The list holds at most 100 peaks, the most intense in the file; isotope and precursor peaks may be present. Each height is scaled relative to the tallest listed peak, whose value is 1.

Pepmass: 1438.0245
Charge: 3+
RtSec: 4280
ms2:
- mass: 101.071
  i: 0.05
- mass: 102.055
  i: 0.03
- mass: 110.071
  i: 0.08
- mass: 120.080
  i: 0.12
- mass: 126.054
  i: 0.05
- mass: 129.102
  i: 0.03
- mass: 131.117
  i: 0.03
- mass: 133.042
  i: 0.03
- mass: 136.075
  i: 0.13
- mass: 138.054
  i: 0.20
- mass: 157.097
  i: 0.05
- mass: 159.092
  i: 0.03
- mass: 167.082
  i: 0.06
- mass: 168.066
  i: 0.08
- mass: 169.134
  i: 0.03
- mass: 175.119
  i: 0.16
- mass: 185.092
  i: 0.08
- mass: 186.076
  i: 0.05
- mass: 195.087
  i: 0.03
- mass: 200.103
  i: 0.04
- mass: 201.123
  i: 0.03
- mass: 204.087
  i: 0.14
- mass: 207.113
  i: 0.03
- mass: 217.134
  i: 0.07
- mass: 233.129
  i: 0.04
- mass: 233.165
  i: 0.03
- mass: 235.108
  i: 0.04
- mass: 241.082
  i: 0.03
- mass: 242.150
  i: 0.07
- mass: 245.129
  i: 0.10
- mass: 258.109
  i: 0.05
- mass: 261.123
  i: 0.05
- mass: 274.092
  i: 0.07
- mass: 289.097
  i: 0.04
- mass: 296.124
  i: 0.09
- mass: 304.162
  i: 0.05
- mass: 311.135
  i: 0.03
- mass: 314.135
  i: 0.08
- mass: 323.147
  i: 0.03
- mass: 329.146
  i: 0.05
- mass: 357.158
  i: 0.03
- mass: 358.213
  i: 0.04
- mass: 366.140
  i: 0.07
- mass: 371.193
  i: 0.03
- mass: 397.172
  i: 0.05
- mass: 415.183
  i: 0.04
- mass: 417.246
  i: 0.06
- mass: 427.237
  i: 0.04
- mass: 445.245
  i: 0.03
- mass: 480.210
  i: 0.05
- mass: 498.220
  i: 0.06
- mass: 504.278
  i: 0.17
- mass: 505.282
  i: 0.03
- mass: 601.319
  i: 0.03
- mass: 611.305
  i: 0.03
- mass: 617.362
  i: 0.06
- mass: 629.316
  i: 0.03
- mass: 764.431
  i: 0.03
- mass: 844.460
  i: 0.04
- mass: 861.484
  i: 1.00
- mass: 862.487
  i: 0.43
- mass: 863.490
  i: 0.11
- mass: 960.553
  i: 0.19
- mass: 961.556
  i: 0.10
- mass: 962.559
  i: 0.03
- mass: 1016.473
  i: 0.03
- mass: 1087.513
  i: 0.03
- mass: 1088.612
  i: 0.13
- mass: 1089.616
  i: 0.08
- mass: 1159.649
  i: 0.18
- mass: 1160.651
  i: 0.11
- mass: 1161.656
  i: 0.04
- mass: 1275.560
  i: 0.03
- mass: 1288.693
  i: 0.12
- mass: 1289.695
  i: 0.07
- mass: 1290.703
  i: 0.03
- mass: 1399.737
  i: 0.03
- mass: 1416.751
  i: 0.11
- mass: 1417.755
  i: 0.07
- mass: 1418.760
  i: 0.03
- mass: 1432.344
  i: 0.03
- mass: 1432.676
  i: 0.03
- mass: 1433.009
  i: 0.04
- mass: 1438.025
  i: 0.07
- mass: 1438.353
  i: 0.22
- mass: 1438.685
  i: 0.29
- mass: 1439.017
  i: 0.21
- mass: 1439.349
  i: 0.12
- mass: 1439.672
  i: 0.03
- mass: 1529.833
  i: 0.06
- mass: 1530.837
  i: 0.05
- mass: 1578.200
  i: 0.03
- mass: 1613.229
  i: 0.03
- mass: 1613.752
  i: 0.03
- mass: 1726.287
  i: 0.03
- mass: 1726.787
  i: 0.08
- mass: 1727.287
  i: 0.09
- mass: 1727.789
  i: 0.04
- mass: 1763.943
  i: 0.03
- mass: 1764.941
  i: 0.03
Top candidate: PSETTLC(cam)QVAGWGHQFEGAEEYASFLQEAQVPFLSLER
Confidence: 0.98
Mods: carbamidomethylation on C7
Elemental formula: C193H283N49O62S
Calculated mass: 4311.0219 Da
Mass error: +6.9 ppm
Intensity explained: 84%
Backbone bonds with an ion: 20 of 37
Species: Homo sapiens
Order not shown by the fragments: P1-S2, T5-L6, C7-V9, G11-A23, S24-F25
Peak assignments:
| m/z | ion |
|---|---|
| 101.071 | Imm-Q |
| 102.055 | Imm-E |
| 110.071 | Imm-H |
| 120.080 | Imm-F |
| 133.042 | Imm-C(cam) |
| 136.075 | Imm-Y |
| 157.097 | a(2) |
| 159.092 | Imm-W |
| 167.082 | b(2)-18 |
| 175.119 | y(1) |
| 185.092 | b(2) |
| 195.087 | int GH |
| 200.103 | int AQ |
| 201.123 | int LS |
| 207.113 | int YA-28 |
| 217.134 | int PF-28 |
| 235.108 | int YA |
| 242.150 | int LQ |
| 245.129 | int PF |
| 258.109 | int QE |
| 289.097 | int C(cam)Q |
| 296.124 | b(3)-18 |
| 304.162 | y(2) |
| 311.135 | int QEA-18 |
| 314.135 | b(3) |
| 323.147 | int GHQ |
| 329.146 | int QEA |
| 358.213 | int PFL |
| 371.193 | int LQE |
| 397.172 | b(4)-18 |
| 415.183 | b(4) |
| 417.246 | y(3) |
| 445.245 | int PFLS |
| 498.220 | b(5)-18 |
| 504.278 | y(4) |
| 505.282 | y(4) M+1 |
| 601.319 | a(6) |
| 611.305 | b(6)-18 |
| 617.362 | y(5) |
| 629.316 | b(6) |
| 764.431 | y(6) |
| 844.460 | y(7)-17 |
| 861.484 | y(7) |
| 862.487 | y(7) M+1 |
| 863.490 | y(7) M+2 |
| 960.553 | y(8) |
| 961.556 | y(8) M+1 |
| 962.559 | y(8) M+2 |
| 1016.473 | b(9) |
| 1087.513 | b(10) |
| 1088.612 | y(9) |
| 1089.616 | y(9) M+1 |
| 1159.649 | y(10) |
| 1160.651 | y(10) M+1 |
| 1161.656 | y(10) M+2 |
| 1288.693 | y(11) |
| 1289.695 | y(11) M+1 |
| 1290.703 | y(11) M+2 |
| 1416.751 | y(12) |
| 1417.755 | y(12) M+1 |
| 1418.760 | y(12) M+2 |
| 1432.344 | p-17^3 |
| 1432.676 | p-17^3 M+1 |
| 1433.009 | p-17^3 M+2 |
| 1438.025 | p^3 |
| 1438.353 | p^3 M+1 |
| 1438.685 | p^3 M+2 |
| 1439.017 | p^3 M+3 |
| 1529.833 | y(13) |
| 1530.837 | y(13) M+1 |
| 1726.287 | b(31)^2 |
| 1726.787 | b(31)^2 M+1 |
| 1727.287 | b(31)^2 M+2 |
| 1727.789 | b(31)^2 M+3 |
| 1763.943 | y(15) |
| 1764.941 | y(15) M+1 |

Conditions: Sample: Homo sapiens. Sample conditions: material: plasma; extract: strong anion exchange eluate, 0.8 M NaCl, chondroitinase ABC; method: Q Exactive, HCD. The peptides result from digestion with trypsin. Precursors were fragmented using HCD.